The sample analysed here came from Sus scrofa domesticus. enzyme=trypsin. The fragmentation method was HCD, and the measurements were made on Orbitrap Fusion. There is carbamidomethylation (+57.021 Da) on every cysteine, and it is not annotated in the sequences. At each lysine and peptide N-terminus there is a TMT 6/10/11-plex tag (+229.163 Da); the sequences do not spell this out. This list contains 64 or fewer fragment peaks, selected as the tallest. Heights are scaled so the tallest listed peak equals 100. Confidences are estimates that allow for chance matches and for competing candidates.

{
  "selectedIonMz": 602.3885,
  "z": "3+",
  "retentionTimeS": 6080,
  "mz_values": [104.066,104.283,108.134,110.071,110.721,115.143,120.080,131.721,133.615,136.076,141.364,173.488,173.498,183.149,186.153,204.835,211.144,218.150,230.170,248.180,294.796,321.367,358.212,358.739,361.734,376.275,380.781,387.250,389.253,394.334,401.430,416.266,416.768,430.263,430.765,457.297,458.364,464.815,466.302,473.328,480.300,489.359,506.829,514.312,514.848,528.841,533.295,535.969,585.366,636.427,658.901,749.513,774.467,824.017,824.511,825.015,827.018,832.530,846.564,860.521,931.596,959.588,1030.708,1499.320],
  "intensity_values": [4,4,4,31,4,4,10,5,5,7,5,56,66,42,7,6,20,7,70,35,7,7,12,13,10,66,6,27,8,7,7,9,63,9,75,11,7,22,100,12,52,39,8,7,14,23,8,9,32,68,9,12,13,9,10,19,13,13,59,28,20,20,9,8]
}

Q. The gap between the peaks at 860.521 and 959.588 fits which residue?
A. Gap 99.067: valine (V), residue mass 99.068.

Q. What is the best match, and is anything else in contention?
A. KEGSVPIFIK (almost certain, 99%)

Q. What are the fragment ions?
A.
120.080  Imm-F
230.170  intact tag
358.212  int PIF
358.739  b2^2
376.275  y1
387.250  b3^2
430.765  b4^2
480.300  b5^2
489.359  y2
585.366  b7^2
636.427  y3
658.901  b8^2
749.513  y4
832.530  a4
846.564  y5
860.521  b4
931.596  a5
959.588  b5

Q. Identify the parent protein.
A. Titin (A0A8D0P1X1), residues 3571 to 3580; the same sequence is also encoded elsewhere (other genes: 17).